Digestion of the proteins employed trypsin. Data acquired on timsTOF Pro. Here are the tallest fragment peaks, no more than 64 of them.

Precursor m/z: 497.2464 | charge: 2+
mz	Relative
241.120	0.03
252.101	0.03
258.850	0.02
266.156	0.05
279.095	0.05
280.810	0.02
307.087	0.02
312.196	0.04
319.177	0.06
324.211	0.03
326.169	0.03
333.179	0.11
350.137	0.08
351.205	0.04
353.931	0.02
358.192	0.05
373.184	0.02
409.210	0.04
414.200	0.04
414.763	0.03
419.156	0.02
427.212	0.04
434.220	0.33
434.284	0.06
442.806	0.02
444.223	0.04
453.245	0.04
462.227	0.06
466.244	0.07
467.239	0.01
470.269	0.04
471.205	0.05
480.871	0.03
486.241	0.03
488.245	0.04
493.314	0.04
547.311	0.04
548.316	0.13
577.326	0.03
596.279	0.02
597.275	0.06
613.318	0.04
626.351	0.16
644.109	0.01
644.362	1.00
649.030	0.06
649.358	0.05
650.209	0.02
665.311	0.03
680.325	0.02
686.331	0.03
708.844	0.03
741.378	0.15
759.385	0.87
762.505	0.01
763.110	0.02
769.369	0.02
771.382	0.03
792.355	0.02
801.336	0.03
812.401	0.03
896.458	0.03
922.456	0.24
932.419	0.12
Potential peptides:
#1 AYDPITGEK (firm, 99%)
Formula: C44H68N10O16
Theoretical neutral mass: 992.4815 Da
Error: -3.2 ppm
Bonds covered: 6 of 8
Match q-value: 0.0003
Order taken from the database: G7-K9
Fragment ions: 333.179 y3; 350.137 b3; 434.220 y4; 488.245 p-H2O 2+; 547.311 y5; 626.351 y6-H2O; 644.362 y6; 741.378 y7-H2O; 759.385 y7; 922.456 y8